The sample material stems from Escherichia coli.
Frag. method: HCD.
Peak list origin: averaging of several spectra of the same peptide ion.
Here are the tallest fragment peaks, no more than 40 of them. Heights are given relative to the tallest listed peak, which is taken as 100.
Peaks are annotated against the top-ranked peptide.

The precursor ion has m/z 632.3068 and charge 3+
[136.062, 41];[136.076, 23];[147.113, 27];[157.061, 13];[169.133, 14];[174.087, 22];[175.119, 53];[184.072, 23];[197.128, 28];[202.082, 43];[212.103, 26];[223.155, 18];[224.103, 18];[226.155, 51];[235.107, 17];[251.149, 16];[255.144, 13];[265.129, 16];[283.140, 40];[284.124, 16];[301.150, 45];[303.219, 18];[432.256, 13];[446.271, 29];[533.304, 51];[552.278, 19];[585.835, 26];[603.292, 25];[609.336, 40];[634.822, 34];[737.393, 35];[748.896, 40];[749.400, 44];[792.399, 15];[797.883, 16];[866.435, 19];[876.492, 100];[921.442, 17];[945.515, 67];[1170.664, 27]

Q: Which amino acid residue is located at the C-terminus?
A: Arginine [R].

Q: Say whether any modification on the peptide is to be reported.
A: Yes, record phosphorylation on S9.

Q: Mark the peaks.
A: 169.13 [int(VP-CO)], 174.09 [a2], 175.12 [y1], 184.07 [b2-H2O], 197.13 [int(VP)], 202.08 [b2], 212.10 [int(PN)], 226.16 [int(PK)], 283.14 [b3-H2O], 284.12 [b3-NH3], 301.15 [b3], 432.26 [y4], 533.30 [y5], 552.28 [int(PNDPK)], 585.84 [y11-H3PO4(2+)], 634.82 [y11(2+)], 748.90 [y14-H3PO4(2+)], 749.40 [y14-H3PO4(2+) iso1], 797.88 [y14(2+)], 876.49 [y8], 921.44 [b9-H3PO4], 945.52 [y9-H3PO4], 1170.66 [y11-H3PO4]

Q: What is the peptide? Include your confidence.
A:
1. NSVPNDPKS(ph)PFVTSGIR - 99%